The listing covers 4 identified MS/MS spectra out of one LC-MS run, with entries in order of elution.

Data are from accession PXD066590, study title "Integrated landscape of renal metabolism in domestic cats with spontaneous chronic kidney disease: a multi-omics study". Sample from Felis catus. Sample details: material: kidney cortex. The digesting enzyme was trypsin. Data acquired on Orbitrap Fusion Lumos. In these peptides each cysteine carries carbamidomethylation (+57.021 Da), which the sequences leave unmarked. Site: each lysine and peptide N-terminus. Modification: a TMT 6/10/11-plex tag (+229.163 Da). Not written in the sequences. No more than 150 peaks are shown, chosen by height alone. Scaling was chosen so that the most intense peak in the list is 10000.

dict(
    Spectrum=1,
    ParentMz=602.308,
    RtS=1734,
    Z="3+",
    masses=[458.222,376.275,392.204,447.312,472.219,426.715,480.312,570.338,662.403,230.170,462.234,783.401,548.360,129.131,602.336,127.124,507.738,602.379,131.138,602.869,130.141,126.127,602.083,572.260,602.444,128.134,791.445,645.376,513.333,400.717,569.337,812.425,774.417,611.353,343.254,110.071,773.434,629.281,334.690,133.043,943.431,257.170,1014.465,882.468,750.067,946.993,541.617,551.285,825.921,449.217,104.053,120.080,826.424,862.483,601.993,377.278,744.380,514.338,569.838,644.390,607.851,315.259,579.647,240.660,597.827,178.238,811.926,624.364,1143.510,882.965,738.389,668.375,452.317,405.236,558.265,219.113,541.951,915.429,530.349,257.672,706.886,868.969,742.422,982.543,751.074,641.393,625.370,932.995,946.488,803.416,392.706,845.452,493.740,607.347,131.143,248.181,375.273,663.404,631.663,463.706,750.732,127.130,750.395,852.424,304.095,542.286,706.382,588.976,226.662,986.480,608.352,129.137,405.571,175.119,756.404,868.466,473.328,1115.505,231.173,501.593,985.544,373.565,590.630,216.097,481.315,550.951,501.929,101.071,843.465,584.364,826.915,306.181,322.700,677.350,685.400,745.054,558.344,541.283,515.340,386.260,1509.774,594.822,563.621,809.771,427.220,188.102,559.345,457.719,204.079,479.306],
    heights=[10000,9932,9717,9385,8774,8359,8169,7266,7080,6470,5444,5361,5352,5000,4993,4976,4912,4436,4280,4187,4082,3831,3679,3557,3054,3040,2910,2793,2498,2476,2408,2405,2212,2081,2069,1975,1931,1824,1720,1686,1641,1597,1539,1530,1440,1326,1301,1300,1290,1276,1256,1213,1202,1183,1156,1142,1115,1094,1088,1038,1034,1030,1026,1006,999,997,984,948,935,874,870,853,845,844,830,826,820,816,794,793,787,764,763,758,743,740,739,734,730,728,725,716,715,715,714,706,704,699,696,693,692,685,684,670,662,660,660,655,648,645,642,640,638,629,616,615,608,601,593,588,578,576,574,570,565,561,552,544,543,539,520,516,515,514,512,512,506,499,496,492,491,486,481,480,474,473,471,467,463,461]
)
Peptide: IHMGN[Deamidated]CAENTAK
Conf.: confident
Labelled peaks: 104.053: immonium M | 110.071: immonium H | 126.127: reporter | 127.124: reporter | 127.130: reporter | 128.134: reporter | 129.131: reporter | 129.137: reporter | 130.141: reporter | 131.138: reporter | 131.143: reporter | 133.043: immonium C(cam) | 188.102: internal NT-CO | 216.097: internal NT | 230.170: whole tag | 231.173: whole tag M+1 | 240.660: b2²⁺ | 304.095: internal MGN[Deamidated] | 306.181: b3²⁺ | 315.259: a1 | 322.700: y4-H2O²⁺ | 334.690: b4²⁺ | 343.254: b1 | 376.275: y1 | 377.278: y1 M+1 | 392.204: b5²⁺ | 392.706: b5²⁺ M+1 | 447.312: y2 | 452.317: a2 | 463.706: b6-NH3²⁺ | 472.219: b6²⁺ | 480.312: b2 | 481.315: b2 M+1 | 507.738: b7²⁺ | 530.349: y3-H2O | 548.360: y3 | 572.260: b8²⁺ | 611.353: b3 | 629.281: b9²⁺ | 644.390: y4-H2O | 645.376: y4-NH3 | 662.403: y4 | 663.404: y4 M+1 | 668.375: b4 | 773.434: y5-H2O | 774.417: y5-NH3 | 783.401: b5 | 791.445: y5 | 845.452: y6-NH3 | 862.483: y6 | 943.431: b6 | 986.480: a7 | 1014.465: b7 | 1143.510: b8

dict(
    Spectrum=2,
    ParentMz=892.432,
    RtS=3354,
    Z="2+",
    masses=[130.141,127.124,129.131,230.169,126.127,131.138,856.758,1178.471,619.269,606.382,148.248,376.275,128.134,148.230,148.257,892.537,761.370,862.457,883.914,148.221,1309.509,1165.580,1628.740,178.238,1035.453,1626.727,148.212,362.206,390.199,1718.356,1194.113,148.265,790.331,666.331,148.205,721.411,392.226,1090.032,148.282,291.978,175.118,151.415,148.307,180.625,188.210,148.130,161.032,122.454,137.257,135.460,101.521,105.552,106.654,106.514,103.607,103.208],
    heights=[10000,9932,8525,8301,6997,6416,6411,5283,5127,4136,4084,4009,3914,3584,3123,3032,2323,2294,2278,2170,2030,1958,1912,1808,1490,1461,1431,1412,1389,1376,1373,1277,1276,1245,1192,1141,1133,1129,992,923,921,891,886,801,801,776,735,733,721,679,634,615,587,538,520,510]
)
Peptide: CNN[Deamidated]GNCIDMVK
Conf.: fairly confident
Labelled peaks: 126.127: reporter | 127.124: reporter | 128.134: reporter | 129.131: reporter | 130.141: reporter | 131.138: reporter | 230.169: whole tag | 362.206: a1 | 376.275: y1 | 390.199: b1 | 606.382: y3 | 619.269: b3 | 721.411: y4 | 790.331: b5 | 883.914: parent-NH3²⁺ | 1165.580: y8 | 1178.471: b8 | 1309.509: b9

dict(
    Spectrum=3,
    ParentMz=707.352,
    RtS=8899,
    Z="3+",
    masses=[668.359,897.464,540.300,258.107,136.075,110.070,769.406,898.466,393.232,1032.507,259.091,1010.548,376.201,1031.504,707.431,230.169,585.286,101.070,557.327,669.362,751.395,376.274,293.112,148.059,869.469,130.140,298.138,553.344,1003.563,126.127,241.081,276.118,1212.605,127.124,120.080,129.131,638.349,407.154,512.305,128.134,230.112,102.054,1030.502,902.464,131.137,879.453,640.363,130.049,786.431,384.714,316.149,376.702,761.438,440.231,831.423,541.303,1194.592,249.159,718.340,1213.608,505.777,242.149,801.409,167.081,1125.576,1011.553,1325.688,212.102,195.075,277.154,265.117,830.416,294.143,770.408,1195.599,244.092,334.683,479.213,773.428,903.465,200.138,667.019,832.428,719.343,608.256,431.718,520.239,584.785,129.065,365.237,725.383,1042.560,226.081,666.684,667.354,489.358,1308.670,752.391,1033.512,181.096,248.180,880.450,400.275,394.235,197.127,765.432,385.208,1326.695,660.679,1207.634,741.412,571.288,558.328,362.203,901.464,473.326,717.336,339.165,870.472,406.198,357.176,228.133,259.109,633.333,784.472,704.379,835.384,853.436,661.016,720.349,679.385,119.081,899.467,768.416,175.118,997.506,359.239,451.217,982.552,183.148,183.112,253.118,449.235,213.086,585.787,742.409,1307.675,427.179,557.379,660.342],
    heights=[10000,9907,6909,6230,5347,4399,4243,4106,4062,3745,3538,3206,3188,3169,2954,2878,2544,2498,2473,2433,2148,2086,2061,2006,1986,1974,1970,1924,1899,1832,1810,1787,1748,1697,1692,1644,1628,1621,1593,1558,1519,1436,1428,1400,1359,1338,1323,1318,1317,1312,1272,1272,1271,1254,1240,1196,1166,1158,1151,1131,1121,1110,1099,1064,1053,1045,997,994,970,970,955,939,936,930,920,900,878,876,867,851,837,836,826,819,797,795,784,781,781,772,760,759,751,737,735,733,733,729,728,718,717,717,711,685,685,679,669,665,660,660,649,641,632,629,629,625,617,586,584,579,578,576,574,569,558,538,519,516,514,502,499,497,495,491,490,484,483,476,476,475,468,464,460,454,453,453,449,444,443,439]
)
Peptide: YFQTQIN[Deamidated]SLYENIQE
Conf.: confident
Labelled peaks: 101.070: immonium Q | 102.054: immonium E | 120.080: immonium F | 126.127: reporter | 127.124: reporter | 128.134: reporter | 129.131: reporter | 130.049: y1-H2O | 130.140: reporter | 131.137: reporter | 136.075: immonium Y | 148.059: y1 | 200.138: internal NI-CO | 212.102: internal QT-H2O | 226.081: internal EN-H2O | 228.133: internal NI | 230.112: internal QT | 230.169: whole tag | 242.149: internal QI | 244.092: internal EN | 249.159: internal LY-CO | 258.107: y2-H2O | 259.091: y2-NH3 | 259.109: y2-H2O M+1 | 265.117: internal YE-CO | 276.118: y2 | 277.154: internal LY | 293.112: internal YE | 298.138: internal IN[Deamidated]S-H2O | 316.149: internal IN[Deamidated]S | 357.176: internal QIN[Deamidated] | 365.237: a1 | 393.232: b1 | 394.235: b1 M+1 | 406.198: internal LYE | 407.154: internal YEN | 479.213: internal N[Deamidated]SLY | 512.305: a2 | 520.239: internal LYEN | 540.300: b2 | 541.303: b2 M+1 | 640.363: a3 | 668.359: b3 | 669.362: b3 M+1 | 741.412: a4 | 742.409: a4 M+1 | 751.395: b4-H2O | 769.406: b4 | 770.408: b4 M+1 | 869.469: a5 | 870.472: a5 M+1 | 879.453: b5-H2O | 880.450: b5-H2O M+1 | 897.464: b5 | 898.466: b5 M+1 | 899.467: b5 M+2 | 982.552: a6 | 1010.548: b6 | 1011.553: b6 M+1 | 1125.576: b7 | 1194.592: b8-H2O | 1195.599: b8-H2O M+1 | 1212.605: b8 | 1213.608: b8 M+1 | 1307.675: b9-H2O | 1308.670: b9-NH3 | 1325.688: b9 | 1326.695: b9 M+1

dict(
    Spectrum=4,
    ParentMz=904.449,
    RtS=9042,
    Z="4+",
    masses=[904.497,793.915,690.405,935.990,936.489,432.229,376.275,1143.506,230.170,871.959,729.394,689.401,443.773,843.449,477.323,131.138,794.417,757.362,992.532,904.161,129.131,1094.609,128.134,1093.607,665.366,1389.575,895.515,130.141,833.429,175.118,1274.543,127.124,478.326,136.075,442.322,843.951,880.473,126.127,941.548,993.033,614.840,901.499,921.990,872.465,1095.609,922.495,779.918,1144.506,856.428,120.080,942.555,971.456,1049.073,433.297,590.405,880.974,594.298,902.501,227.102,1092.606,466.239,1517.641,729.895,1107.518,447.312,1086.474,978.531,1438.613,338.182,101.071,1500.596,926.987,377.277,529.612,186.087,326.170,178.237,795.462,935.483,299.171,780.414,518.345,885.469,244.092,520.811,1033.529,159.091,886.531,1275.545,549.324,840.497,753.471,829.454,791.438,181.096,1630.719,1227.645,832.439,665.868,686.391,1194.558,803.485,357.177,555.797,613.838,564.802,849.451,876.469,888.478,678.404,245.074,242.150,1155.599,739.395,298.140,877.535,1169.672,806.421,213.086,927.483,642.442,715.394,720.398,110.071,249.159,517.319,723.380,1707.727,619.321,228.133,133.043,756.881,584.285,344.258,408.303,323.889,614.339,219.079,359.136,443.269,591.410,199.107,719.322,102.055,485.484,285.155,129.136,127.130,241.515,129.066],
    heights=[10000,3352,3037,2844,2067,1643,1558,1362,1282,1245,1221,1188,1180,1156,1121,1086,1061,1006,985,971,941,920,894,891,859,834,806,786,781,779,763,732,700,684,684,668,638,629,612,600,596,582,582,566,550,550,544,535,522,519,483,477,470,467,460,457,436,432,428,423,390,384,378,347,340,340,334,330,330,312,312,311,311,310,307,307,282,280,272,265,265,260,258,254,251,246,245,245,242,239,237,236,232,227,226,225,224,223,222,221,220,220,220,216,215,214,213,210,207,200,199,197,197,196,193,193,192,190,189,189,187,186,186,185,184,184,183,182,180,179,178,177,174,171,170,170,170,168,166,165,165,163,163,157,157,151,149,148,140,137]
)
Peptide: SDPKPGGMTQEVGQLLQDMGDDVYQQYR via the M+1 peak
Conf.: confident
Labelled peaks: 101.071: immonium Q | 102.055: immonium E | 126.127: reporter | 127.124: reporter | 127.130: reporter | 128.134: reporter | 129.131: reporter | 129.136: reporter | 130.141: reporter | 131.138: reporter | 136.075: immonium Y | 175.118: y1 | 186.087: internal GQ | 213.086: internal DP | 230.170: whole tag | 242.150: internal QL | 244.092: internal QD | 285.155: internal VGQ | 299.171: internal GQL | 338.182: y2 | 357.177: internal QEV | 432.229: b2 | 443.773: b4²⁺ | 466.239: y3 | 520.811: b6²⁺ | 549.324: b7²⁺ | 594.298: y4 | 614.840: b8²⁺ | 665.366: b9²⁺ | 665.868: b9²⁺ M+1 | 729.394: b10²⁺ | 729.895: b10²⁺ M+1 | 757.362: y5 | 793.915: b11²⁺ | 794.417: b11²⁺ M+1 | 843.449: b12²⁺ | 843.951: b12²⁺ M+1 | 856.428: y6 | 871.959: b13²⁺ | 872.465: b13²⁺ M+1 | 886.531: b4 | 926.987: b14-H2O²⁺ | 927.483: b14-H2O²⁺ M+1 | 935.990: b14²⁺ | 936.489: b14²⁺ M+1 | 971.456: y7 | 992.532: b15²⁺ | 993.033: b15²⁺ M+1 | 1049.073: b16²⁺ | 1086.474: y8 | 1143.506: y9 | 1144.506: y9 M+1 | 1274.543: y10 | 1275.545: y10 M+1 | 1389.575: y11 | 1500.596: y12-NH3 | 1517.641: y12 | 1630.719: y13